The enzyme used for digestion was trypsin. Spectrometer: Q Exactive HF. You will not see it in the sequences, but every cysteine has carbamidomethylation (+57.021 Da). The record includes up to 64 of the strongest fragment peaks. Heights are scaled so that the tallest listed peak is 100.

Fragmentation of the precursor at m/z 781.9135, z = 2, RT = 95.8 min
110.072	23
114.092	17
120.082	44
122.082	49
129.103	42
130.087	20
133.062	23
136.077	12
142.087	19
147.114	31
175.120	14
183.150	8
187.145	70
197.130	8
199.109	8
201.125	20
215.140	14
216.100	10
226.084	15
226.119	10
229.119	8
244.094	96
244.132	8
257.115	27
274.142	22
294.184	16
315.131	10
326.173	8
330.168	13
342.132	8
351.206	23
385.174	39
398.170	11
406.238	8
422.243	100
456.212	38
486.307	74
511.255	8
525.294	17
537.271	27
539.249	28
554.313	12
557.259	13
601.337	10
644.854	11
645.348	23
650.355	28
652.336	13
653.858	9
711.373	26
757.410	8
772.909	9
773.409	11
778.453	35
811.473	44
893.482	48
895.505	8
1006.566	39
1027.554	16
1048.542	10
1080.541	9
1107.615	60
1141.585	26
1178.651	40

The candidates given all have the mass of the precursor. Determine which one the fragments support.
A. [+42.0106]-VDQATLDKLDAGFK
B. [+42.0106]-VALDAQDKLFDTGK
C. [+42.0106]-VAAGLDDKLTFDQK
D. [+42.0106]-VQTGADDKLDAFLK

A, that is, [+42.0106]-VDQATLDKLDAGFK. b and y ions matched to peaks: 20 for A, 3 for B, 4 for C and 3 for D.

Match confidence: near certain
Explained peaks: [(422.243, "y4+"), (244.094, "DQ internal"), (187.145, "TL-CO internal"), (1107.615, "y10+"), (893.482, "y8+"), (120.082, "immonium F"), (129.103, "y1-H2O+"), (1178.651, "y11+"), (1006.566, "y9+"), (385.174, "b3+"), (456.212, "b4+"), (778.453, "y7+"), (147.114, "y1+"), (650.355, "y6+"), (539.249, "b5-H2O+"), (537.271, "y5+"), (257.115, "b2+"), (711.373, "y13++"), (1141.585, "b10+"), (645.348, "y12-NH3++"), (351.206, "y3+"), (130.087, "y1-NH3+"), (142.087, "b1+"), (114.092, "a1+"), (294.184, "y2+"), (215.140, "TL internal"), (557.259, "b5+"), (652.336, "b6-H2O+"), (330.168, "TLD internal"), (554.313, "y10++"), (773.409, "p-H2O++ iso1"), (644.854, "y12-H2O++"), (216.100, "DQ-CO internal"), (315.131, "DQA internal"), (772.909, "p-H2O++"), (653.858, "y12++"), (229.119, "a2+"), (244.132, "DK internal"), (197.130, "TL-H2O internal")]